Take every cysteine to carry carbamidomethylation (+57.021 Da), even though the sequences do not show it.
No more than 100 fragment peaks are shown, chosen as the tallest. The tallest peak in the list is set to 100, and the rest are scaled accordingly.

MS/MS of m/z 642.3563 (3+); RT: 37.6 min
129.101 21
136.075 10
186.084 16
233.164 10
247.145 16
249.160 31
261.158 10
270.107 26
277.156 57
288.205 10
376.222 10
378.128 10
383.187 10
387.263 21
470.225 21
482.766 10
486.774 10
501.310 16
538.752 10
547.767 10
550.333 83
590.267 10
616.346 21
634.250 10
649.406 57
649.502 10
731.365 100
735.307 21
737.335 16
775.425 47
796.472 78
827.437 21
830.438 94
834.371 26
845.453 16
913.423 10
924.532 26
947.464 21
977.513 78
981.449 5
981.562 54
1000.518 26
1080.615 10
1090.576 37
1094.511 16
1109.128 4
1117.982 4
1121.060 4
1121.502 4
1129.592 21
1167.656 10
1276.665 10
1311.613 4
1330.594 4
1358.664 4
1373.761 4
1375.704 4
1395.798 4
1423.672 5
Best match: YLVPGDLSVGQFVYVIR
How sure: 99%
Modifications: none | Calculated mass: 1924.0458 Da | Explained intensity: 48% | Bond coverage: 10 of 16 | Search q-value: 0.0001 | Precursor neutral mass: 1924.047 Da
Peak assignments:
- 136.075: immonium Y
- 247.145: FV internal
- 249.160: a(2)
- 270.107: PGD internal
- 277.156: b(2)
- 288.205: y(2)
- 376.222: b(3)
- 470.225: PGDLS internal
- 482.766: y(8)-NH3^2
- 550.333: y(4)
- 649.406: y(5)
- 775.425: y(14)^2
- 796.472: y(6)
- 827.437: b(8)-H2O
- 845.453: b(8)
- 924.532: y(7)
- 981.562: y(8)
- 1080.615: y(9)
- 1129.592: b(11)
- 1167.656: y(10)
- 1276.665: b(12)
- 1375.704: b(13)

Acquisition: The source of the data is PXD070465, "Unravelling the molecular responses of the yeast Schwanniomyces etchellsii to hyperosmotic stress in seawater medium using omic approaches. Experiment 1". Experimental condition: organism: Schwanniomyces etchellsii; strain: CECT 11406; material: yeast cells. The protease here was trypsin. Instrument = TripleTOF 6600+.